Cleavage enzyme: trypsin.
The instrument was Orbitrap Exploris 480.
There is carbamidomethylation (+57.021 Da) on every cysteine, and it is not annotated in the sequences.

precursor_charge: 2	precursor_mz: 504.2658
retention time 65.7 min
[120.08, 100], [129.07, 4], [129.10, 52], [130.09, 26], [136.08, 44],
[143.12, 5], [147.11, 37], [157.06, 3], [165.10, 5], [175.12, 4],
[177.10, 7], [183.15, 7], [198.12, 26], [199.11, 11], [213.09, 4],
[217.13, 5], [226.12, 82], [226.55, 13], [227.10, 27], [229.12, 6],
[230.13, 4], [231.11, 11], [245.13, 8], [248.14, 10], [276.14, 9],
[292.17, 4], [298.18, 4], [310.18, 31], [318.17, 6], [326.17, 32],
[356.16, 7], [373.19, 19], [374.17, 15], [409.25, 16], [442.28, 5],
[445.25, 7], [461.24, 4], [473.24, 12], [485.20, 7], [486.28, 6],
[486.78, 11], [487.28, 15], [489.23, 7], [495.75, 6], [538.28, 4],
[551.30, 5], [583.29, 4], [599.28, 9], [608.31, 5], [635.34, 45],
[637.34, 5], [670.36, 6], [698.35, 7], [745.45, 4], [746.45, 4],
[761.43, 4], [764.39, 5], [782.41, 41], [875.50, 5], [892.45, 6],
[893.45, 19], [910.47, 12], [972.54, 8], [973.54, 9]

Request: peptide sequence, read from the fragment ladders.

Since the precursor at m/z 504.2658 has charge 2+, its neutral mass is 1006.517 Da.

y ladder, read from the C-terminal end, beginning with water plus a proton (19.018):
y1 147.11: +128.09 = K
y2 310.18: +163.07 = Y
y3 409.25: +99.07 = V
y4 538.28: +129.03 = E
y5 635.34: +97.06 = P
y6 782.41: +147.07 = F
y7 910.47: +128.06 = Q
Spacing between the final y ion and MH+: 97.05 = P

b series read N-terminus first; origin at a proton (1.007):
b2 226.12: +225.11 = a gap, perhaps P + Q
b3 373.19: +147.07 = F
b5 599.28: +226.09 = a gap, perhaps E + P
b6 698.35: +99.07 = V
Gap from the last b ion to MH+ - H2O: 291.16 = a gap, perhaps K + Y

Spectrum assigned to PQFPEVYK (calc. 1006.512 Da).

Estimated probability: 0.99
Fragment assignments:
immonium F 120.08
y1-H2O 129.10
y1-NH3 130.09
immonium Y 136.08
y1 147.11
a2 198.12
internal FP-CO 217.13
b2 226.12
internal EV 229.12
internal FP 245.13
internal QF-CO 248.14
internal QF 276.14
y2-H2O 292.17
y2 310.18
y5++ 318.17
internal PEV 326.17
b3-NH3 356.16
b3 373.19
internal FPE 374.17
y3 409.25
internal FPEV 473.24
internal PEVY 489.23
prec-NH3++ 495.75
y4 538.28
b5 599.28
y5 635.34
a6 670.36
b6 698.35
y6 782.41
y7-H2O 892.45
y7-NH3 893.45
y7 910.47